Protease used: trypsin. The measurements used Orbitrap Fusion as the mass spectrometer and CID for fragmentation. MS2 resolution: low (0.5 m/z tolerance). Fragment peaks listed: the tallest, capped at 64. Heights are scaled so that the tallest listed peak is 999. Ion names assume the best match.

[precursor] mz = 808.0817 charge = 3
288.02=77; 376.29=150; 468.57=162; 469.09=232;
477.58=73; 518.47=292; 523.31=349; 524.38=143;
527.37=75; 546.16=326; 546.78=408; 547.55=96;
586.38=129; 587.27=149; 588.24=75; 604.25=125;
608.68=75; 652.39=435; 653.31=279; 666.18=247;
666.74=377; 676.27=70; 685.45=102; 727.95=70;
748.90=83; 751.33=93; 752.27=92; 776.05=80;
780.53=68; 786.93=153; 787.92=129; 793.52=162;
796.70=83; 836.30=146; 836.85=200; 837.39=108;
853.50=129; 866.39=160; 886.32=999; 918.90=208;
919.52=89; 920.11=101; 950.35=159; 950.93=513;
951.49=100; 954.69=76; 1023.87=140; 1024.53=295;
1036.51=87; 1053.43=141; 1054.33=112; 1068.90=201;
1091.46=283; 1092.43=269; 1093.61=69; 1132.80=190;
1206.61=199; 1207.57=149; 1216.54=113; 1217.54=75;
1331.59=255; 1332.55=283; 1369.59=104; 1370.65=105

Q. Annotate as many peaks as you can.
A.
- 376.29: y1
- 477.58: b6++
- 523.31: y2
- 524.38: y2 isotope
- 527.37: b7++
- 546.78: y7++
- 604.25: y8++
- 608.68: b8++
- 652.39: y3
- 666.74: b9++
- 676.27: y9-H2O++
- 685.45: y9++
- 751.33: y4
- 836.85: b12++
- 853.50: b5
- 866.39: y5
- 886.32: b13++
- 950.93: b14++
- 1023.87: b15++
- 1053.43: b7
- 1054.33: b7 isotope
- 1091.46: y7
- 1206.61: y8
- 1207.57: y8 isotope
- 1216.54: b8
- 1217.54: b8 isotope
- 1331.59: b9
- 1369.59: y9
- 1370.65: y9 isotope

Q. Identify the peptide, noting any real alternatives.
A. [TMT6plex]-HEEEVTVYDPQDVEFK[TMT6plex]
Posterior probability: 0.99

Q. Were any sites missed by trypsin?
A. The peptide contains none.